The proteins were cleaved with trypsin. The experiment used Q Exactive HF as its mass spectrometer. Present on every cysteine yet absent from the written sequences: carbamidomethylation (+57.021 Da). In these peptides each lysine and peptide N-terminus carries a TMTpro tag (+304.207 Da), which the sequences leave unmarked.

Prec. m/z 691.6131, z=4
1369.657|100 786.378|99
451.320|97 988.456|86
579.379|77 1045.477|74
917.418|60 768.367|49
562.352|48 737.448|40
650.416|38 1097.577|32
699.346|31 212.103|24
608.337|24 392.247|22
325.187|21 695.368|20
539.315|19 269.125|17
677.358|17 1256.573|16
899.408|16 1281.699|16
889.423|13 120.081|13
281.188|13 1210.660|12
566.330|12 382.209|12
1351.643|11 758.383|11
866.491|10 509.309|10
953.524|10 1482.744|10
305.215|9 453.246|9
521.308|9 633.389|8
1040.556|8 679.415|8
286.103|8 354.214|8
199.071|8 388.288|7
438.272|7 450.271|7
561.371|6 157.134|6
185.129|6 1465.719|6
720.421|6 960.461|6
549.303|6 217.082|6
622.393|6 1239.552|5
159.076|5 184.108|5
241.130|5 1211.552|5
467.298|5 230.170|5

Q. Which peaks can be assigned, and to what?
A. 1369.66 b10, 786.38 b4, 451.32 y1, 988.46 b6, 579.38 y2, 1045.48 b7, 917.42 b5, 768.37 b4-H2O, 562.35 y2-NH3, 737.45 y4, 650.42 y3, 1097.58 y8, 699.35 b3, 212.10 int(PN), 392.25 b1, 325.19 int(PNL), 539.32 b2, 269.13 int(GPN), 1256.57 b9, 899.41 b5-H2O, 1281.70 y10, 889.42 a5, 120.08 F immonium, 1210.66 y9, 382.21 int(GPNL), 1351.64 b10-H2O, 758.38 a4, 866.49 y5, 509.31 int(PNLIA), 953.52 y6, 1482.74 b11, 305.22 cleaved tag, 521.31 b2-H2O, 633.39 y3-NH3, 1040.56 y7, 199.07 int(SE-H2O), 438.27 int(PNLI), 561.37 y2-H2O, 157.13 int(IA-CO), 185.13 int(IA), 1465.72 b11-NH3, 720.42 y4-NH3, 960.46 a6, 217.08 int(SE), 622.39 int(PNLIAI), 1239.55 b9-NH3, 159.08 int(SA), 184.11 int(PN-CO)

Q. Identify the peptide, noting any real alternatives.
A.
1. SFCSMAGPNLIAIGSSESAQK, 99%

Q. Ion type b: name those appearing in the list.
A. b1, b2, b3, b4, b5, b6, b7, b9, b10 and b11.